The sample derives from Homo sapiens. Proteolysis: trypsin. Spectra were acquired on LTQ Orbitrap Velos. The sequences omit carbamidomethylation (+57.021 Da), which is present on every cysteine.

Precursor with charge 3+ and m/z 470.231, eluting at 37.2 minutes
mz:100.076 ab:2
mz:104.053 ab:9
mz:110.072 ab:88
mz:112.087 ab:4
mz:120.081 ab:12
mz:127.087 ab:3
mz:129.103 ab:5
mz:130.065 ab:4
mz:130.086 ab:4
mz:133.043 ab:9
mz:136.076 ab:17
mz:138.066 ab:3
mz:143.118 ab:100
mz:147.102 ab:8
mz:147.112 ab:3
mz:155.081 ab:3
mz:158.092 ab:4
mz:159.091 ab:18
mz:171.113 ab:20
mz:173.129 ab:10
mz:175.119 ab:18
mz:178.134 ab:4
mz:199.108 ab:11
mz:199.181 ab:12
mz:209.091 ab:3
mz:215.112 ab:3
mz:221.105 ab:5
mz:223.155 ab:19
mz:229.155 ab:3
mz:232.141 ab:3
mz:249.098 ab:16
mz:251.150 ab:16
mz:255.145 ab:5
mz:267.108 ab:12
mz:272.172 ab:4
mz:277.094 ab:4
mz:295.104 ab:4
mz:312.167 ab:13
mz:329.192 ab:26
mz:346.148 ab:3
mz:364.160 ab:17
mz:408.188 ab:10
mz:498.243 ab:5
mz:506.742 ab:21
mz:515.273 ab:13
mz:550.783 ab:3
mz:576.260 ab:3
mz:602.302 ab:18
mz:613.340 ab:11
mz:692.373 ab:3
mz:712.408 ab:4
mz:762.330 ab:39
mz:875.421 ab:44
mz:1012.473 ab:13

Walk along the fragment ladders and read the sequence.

The precursor ion at m/z 470.231 carries charge 3+, so its neutral mass is 1407.671 Da.

The y series goes from the C-terminus, and its starting value is water plus a proton (19.018):
y1 175.119: +156.101 = R
y2 272.172: +97.053 = P
y3 329.192: +57.020 = G
y4 515.273: +186.081 = W
y5 602.302: +87.029 = S
y6 762.330: +160.028 = C(+57.02)
y7 875.421: +113.091 = L/I
y8 1012.473: +137.052 = H
Last y ion to MH+: 396.21 = a gap of unknown composition

What the steps support is [396.21]HLCSWGPR; they leave the rest open. L stands for leucine or isoleucine, which have the same mass.

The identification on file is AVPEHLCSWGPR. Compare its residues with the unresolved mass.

AVPE weighs 396.201, for the gap of 396.21.
The peptide's calculated mass is 1407.672 Da.

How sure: 99%
Marked peaks: 143.118 is a2 | 110.072 is immonium H | 875.421 is y7 | 762.330 is y6 | 329.192 is y3 | 506.742 is y8^2 | 171.113 is b2 | 223.155 is internal HL-CO | 602.302 is y5 | 159.091 is immonium W | 175.119 is y1 | 364.160 is internal PEH | 249.098 is internal EH-H2O | 251.150 is internal HL | 312.167 is y3-NH3 | 1012.473 is y8 | 515.273 is y4 | 267.108 is internal EH | 133.043 is immonium C(cam) | 498.243 is y4-NH3 | 255.145 is y2-NH3 | 158.092 is y1-NH3 | 112.087 is immonium R-NH3 | 272.172 is y2 | 155.081 is internal GP | 346.148 is internal PEH-H2O | 127.087 is internal GP-CO